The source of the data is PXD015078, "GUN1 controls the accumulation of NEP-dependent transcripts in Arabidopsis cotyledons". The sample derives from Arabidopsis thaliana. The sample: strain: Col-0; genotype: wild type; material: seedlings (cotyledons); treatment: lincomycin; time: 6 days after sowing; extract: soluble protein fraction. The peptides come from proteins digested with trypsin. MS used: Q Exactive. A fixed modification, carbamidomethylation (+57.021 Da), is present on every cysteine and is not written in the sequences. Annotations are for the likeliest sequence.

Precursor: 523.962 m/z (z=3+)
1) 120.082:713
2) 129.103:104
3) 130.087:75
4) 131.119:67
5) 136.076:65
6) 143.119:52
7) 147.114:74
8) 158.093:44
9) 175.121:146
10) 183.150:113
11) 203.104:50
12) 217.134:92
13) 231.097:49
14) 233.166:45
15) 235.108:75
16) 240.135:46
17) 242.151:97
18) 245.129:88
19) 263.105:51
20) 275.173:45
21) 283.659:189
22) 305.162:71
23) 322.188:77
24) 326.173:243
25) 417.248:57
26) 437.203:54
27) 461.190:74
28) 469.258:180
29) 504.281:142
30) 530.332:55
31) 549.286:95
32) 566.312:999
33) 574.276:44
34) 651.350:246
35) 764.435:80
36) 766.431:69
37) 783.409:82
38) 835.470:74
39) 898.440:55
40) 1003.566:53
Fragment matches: 147.114 -> y1, 275.173 -> y3, 504.281 -> y5, 651.350 -> y6, 764.435 -> y7, 835.470 -> y8, 1003.566 -> y10, 242.151 -> b2, 129.103 -> y1-H2O, 130.087 -> y1-NH3, 240.135 -> int PAA, 326.173 -> int PID, 120.082 -> imm(F)
Top candidate: LQPIDPAAIFTQGAK (99%)
PTMs: none
Molecular formula: C72H116N18O21
Cleavages seen: 8 of 14